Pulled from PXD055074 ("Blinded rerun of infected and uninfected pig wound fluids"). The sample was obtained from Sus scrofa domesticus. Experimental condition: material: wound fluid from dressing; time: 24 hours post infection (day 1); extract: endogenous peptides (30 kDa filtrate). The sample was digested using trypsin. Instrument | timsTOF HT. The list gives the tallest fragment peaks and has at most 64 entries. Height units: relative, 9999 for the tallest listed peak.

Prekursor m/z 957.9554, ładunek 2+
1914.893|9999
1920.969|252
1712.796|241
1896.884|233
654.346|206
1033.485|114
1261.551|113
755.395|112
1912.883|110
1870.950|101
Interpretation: GKFTDFWDYTPKPEPS
Assignment confidence: 90%
Mods: none
Chemical formula: C91H123N19O27
Calculated mass: 1913.8836 Da
Error: +6.6 ppm
Share of listed intensity explained: 94%
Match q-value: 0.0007
Source protein: Apolipoprotein C-III (APOC3, P27917)
Taxon: Sus scrofa
Neutral mass: 1913.896 Da
Cleavage: one end was not made by the enzyme
Order taken from the database: G1-W7, D8-Y9, P11-E14, P15-S16
Peak identities:
654.346 → y6
755.395 → y7
1033.485 → y9
1261.551 → b10
1712.796 → b14
1914.893 → parent